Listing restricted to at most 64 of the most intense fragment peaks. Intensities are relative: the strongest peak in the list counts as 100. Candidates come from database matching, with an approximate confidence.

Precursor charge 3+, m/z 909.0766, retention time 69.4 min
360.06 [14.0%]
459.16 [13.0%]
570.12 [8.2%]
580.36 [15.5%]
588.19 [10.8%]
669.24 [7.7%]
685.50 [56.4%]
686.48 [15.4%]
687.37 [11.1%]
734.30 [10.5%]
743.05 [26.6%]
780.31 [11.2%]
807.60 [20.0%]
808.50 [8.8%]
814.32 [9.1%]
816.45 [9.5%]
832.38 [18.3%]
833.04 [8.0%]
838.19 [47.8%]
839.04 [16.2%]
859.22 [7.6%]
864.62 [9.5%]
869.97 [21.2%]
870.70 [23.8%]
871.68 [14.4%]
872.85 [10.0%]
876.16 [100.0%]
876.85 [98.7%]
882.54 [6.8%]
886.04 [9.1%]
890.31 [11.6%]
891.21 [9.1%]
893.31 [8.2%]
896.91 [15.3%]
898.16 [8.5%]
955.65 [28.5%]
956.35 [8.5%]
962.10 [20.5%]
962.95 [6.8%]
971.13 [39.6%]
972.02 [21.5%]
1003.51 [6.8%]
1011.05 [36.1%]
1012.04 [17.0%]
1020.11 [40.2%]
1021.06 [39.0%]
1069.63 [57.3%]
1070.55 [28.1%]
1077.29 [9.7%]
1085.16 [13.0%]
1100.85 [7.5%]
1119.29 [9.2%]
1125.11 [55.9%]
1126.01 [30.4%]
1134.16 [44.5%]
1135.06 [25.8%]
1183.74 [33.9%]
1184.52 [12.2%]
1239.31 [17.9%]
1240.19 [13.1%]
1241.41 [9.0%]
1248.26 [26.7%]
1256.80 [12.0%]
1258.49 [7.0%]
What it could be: {"TEEVEVES(+79.97)EEDPILEHPPENPVK": "confident"}
Theoretical neutral mass: 2724.2055 Da
Mass error: +0.9 ppm
Bond coverage: 11 of 22
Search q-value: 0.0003
Taxon: Mus musculus
Measured neutral mass: 2724.208 Da
Residues whose order the peaks leave open: T1-E2, S8-E9, P12-I13, L14-H16, P17-K23
What each peak is: 780.31 [y7] | 580.36 [y10++] | 685.50 [y12++] | 743.05 [y13++] | 807.60 [y14++] | 955.65 [y16++] | 1020.11 [y17++] | 1069.63 [y18++] | 1134.16 [y19++] | 1183.74 [y20++] | 1248.26 [y21++] | 360.06 [b3] | 459.16 [b4] | 588.19 [b5] | 816.45 [b7] | 971.13 [y17-H3PO4++] | 1085.16 [y19-H3PO4++] | 669.24 [b6-H2O] | 1258.49 [b11-H3PO4] | 876.85 [prec-H3PO4+++]

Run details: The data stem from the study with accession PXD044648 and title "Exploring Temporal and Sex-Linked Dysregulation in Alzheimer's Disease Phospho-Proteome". Sample: Mus musculus. Conditions of this sample: material: hippocampus; time: 9 months of age; extract: TiO2-enriched phosphopeptides. Protein digestion was performed with trypsin. Which instrument and fragmentation? LTQ Orbitrap Elite and CID. Fragments were measured at unit resolution, so match them within 0.5 m/z.